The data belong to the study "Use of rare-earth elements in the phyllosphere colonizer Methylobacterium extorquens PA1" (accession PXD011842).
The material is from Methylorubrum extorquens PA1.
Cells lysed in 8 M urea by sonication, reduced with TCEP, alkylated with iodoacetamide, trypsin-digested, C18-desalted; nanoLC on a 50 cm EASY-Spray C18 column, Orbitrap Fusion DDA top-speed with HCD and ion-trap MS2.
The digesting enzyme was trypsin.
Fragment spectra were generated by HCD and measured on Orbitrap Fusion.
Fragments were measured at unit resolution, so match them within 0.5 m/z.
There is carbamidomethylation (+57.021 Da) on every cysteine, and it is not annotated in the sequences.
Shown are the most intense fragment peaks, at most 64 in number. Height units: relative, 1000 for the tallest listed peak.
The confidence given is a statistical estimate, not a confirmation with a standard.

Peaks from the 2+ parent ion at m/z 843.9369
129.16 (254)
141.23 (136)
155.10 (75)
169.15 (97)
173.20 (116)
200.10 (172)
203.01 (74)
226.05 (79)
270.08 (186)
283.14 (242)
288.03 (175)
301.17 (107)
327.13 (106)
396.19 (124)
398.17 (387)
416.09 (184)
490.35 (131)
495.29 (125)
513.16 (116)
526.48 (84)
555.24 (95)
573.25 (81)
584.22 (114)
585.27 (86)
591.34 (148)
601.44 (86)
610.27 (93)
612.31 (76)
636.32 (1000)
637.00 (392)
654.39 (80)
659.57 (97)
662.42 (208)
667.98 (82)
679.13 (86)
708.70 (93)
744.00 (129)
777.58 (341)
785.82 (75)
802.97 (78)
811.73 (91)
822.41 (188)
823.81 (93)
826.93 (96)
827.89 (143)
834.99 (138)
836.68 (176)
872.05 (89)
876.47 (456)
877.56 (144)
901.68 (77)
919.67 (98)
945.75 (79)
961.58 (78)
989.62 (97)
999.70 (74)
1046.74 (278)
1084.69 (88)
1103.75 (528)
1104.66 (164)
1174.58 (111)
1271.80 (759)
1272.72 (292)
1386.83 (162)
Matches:
  GAATDPAGGLVDATTLTR [very strong]
Modified residues: none
Formula: C70H119N21O27
Error: +0.5 ppm
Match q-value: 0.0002
Precursor neutral mass: 1685.859 Da
Fragment assignments: y4 (490.35), y5 (591.34), y6 (662.42), y7 (777.58), y8 (876.47), y9 (989.62), y10 (1046.74), y11 (1103.75), y12 (1174.58), y13 (1271.80), y13++ (636.32), y14 (1386.83), b2 (129.16), b3 (200.10), b4 (301.17), b5 (416.09), b6 (513.16), b7 (584.22), b4-H2O (283.14), b5-H2O (398.17), b6-H2O (495.29), parent-H2O++ (834.99), y8 isotope (877.56), y11 isotope (1104.66), y13 isotope (1272.72)